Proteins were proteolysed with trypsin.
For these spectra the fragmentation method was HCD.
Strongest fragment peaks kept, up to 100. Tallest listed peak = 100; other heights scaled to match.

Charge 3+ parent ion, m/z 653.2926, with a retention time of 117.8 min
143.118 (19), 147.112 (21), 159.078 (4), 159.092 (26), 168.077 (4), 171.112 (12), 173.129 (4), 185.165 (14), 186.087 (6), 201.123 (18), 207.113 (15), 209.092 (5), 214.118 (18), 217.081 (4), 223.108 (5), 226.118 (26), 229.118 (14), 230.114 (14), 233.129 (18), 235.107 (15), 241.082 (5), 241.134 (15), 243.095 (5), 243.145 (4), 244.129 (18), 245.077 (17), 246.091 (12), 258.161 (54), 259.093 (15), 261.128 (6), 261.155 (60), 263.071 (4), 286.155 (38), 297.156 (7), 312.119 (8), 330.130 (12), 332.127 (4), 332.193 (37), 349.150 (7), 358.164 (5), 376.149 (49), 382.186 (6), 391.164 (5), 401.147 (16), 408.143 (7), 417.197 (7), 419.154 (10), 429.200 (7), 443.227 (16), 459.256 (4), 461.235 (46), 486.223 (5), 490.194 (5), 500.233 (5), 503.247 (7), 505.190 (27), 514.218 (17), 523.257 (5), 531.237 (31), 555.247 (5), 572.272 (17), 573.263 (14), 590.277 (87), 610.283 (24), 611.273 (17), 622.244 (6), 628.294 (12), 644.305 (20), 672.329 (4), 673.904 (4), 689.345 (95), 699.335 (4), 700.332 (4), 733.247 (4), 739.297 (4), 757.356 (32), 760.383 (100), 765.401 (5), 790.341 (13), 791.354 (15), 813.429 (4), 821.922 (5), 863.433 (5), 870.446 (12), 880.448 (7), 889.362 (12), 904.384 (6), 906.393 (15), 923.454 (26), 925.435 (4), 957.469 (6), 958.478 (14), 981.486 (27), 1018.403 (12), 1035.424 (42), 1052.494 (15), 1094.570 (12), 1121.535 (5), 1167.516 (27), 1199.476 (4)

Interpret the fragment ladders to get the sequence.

Taking the precursor at m/z 653.2926 with its charge of 3+, we get a neutral mass of 1956.856 Da.

y series, C-terminal residue first, counted from water plus a proton (19.018):
y1 147.112: +128.094 = K
y2 261.155: +114.043 = N
y3 332.193: +71.038 = A
y4 461.235: +129.042 = E
y5 590.277: +129.042 = E
y6 689.345: +99.068 = V
y7 760.383: +71.038 = A
y8 923.454: +163.071 = Y
y9 1052.494: +129.040 = E
y10 1167.516: +115.022 = D
From the end of the y ladder to the whole peptide (MH+): 790.35 = an open gap

b ions, from the N-terminus, starting at a proton (1.007):
b2 286.155: +285.148 = possibly E + R, or V + W (order not shown)
b3 417.197: +131.042 = M
b4 531.237: +114.040 = N
b5 628.294: +97.057 = P
b6 791.354: +163.060 = Y
b8 1035.424: +244.070 = possibly D + E, or M(+15.99) + P (order not shown)

These steps get as far as (285.148 Da)MNPYDEYAVEEANK, leaving the gaps open.

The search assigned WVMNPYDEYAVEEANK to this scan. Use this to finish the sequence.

The gap of 285.148 is WV, calculated 285.148.
Total: 1956.856 Da calculated, 1956.856 Da from the precursor.

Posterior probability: 0.99
Explained peaks: internal-AV-CO 143.12, y(1) 147.11, W immonium 159.09, internal-AV 171.11, internal-AN 186.09, internal-VE-CO 201.12, internal-YA-CO 207.11, internal-DE-CO 217.08, internal-VE 229.12, internal-YA 235.11, internal-EE-H2O 241.08, y(2)-H2O 243.15, y(2)-NH3 244.13, internal-DE 245.08, internal-MN 246.09, a(2) 258.16, internal-EE 259.09, y(2) 261.16, b(2) 286.16, internal-EEA-H2O 312.12, internal-EEA 330.13, y(3) 332.19, internal-VEE 358.16, internal-PYD 376.15, internal-YDE 408.14, b(3) 417.20, internal-AVEE 429.20, y(4)-H2O 443.23, y(4) 461.24, internal-NPYD 490.19, a(4) 503.25, internal-PYDE 505.19, b(4) 531.24, y(5)-H2O 572.27, y(5) 590.28, b(5)-H2O 610.28, b(5) 628.29, y(6) 689.35, internal-PYDEYA 739.30, y(7) 760.38, b(6) 791.35, b(7)-NH3 889.36, y(8) 923.45, b(8)-NH3 1018.40, b(8) 1035.42, y(9) 1052.49, y(10) 1167.52